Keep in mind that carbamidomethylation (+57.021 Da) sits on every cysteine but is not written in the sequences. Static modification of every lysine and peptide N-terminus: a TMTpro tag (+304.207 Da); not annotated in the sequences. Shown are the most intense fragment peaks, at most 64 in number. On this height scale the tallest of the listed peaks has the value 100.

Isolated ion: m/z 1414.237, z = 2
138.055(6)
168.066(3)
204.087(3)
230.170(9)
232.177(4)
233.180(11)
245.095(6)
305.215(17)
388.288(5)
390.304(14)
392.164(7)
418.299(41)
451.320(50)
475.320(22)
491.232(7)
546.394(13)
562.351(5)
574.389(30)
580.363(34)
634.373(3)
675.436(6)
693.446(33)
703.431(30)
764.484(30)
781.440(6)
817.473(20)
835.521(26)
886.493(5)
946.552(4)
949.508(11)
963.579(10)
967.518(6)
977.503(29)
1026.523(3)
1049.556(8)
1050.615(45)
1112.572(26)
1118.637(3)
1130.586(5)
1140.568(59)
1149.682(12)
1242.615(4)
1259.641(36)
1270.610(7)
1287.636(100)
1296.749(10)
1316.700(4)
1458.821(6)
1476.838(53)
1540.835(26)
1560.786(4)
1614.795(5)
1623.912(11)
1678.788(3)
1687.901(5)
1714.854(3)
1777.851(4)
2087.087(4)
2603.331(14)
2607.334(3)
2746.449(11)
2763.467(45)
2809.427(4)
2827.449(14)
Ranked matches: {"LGVENCYFPM(ox)FVSQAALEK": "high, 99%"}
Mods: oxidation on M10
Share of listed intensity explained: 82%
Backbone bonds with an ion: 17 of 18
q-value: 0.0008
Protein: Bifunctional glutamate/proline--tRNA ligase (EPRS, A0A9F5IZ24)
Location: 1091-1109
Species: Python bivittatus
Identified fragments: b8 = 1287.636, b7 = 1140.568, y11-64 = 1476.838, y1 = 451.320, y7 = 1050.615, b1 = 418.299, a8 = 1259.641, y2 = 580.363, y3 = 693.446, y4 = 764.484, b3 = 574.389, b4 = 703.431, b6 = 977.503, a7 = 1112.572, y5 = 835.521, y11 = 1540.835, b2 = 475.320, b5 = 817.473, intact tag = 305.215, a1 = 390.304, precursor = 2827.449, a3 = 546.394, y8 = 1149.682, y12-64 = 1623.912, a6 = 949.508, y6 = 963.579, y9 = 1296.749, b8-17 = 1270.610, int(PM(ox)FV) = 491.232, int(FPM(ox)) = 392.164, int(PM(ox)) = 245.095, y3-18 = 675.436, y12 = 1687.901, y2-18 = 562.351, b11-64 = 1614.795, y6-17 = 946.552, b12 = 1777.851, b11 = 1678.788

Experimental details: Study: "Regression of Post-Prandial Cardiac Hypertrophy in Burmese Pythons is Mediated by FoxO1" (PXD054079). The sample was obtained from Python bivittatus. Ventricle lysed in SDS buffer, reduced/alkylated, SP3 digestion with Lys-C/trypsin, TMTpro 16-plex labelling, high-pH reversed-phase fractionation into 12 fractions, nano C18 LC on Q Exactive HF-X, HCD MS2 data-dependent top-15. Sample details: material: heart ventricle tissue; mixed: pooled feeding timepoints (TMT multiplex). Cleavage enzyme: trypsin. Source instrument: Q Exactive HF-X. Where isotope peaks gave a fragment's charge, it was converted to its singly charged m/z.